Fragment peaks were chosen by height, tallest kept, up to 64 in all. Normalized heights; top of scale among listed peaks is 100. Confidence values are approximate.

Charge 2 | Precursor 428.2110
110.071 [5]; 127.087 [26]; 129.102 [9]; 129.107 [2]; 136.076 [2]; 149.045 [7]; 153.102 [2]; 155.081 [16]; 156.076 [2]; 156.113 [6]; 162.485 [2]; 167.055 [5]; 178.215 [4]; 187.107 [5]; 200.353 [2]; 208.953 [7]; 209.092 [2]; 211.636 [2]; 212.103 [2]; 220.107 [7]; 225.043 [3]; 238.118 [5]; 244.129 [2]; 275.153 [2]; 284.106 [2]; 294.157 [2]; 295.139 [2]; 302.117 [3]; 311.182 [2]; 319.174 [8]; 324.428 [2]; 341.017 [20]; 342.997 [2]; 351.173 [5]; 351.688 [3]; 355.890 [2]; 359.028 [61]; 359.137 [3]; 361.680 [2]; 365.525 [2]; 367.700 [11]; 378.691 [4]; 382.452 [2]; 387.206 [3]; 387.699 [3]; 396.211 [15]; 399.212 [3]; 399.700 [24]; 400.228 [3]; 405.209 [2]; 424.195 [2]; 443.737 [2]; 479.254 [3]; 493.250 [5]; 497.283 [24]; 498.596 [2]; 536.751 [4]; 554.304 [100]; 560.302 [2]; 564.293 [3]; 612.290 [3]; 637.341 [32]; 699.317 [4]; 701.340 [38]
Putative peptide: GPM(ox)GPRGAP
How sure: 0.99
Also possible: nothing close
Molecular formula: C35H58N12O11S; Error: +0.7 ppm; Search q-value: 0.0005; Observed mass: 854.407 Da
Annotated peaks: 187.107 (y2 +AP), 244.129 (y3 +G), 400.228 (y4 +R), 497.283 (y5 +P), 554.304 (y6 +G), 701.340 (y7 +M(ox)), 351.173 (y7++), 399.700 (y8++ +P), 155.081 (b2 +GP), 302.117 (b3 +M(ox)), 359.137 (b4 +G), 612.290 (b6 +PR), 637.341 (y7-CH4SO), 319.174 (y7-CH4SO++), 367.700 (y8-CH4SO++), 238.118 (b3-CH4SO), 284.106 (b3-H2O), 295.139 (b4-CH4SO), 127.087 (a2), 396.211 (parent-CH4SO++), 311.182 (int GPR)

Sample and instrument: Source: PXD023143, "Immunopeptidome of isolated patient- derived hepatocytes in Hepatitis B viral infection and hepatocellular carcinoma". The sample was taken from Homo sapiens. Recorded for this sample: extract: HLA-I bound peptides (immunoprecipitation). Peptides analyzed as is, no protease digest. Mass spectrometer: Orbitrap Fusion Lumos. Fragmentation method: HCD.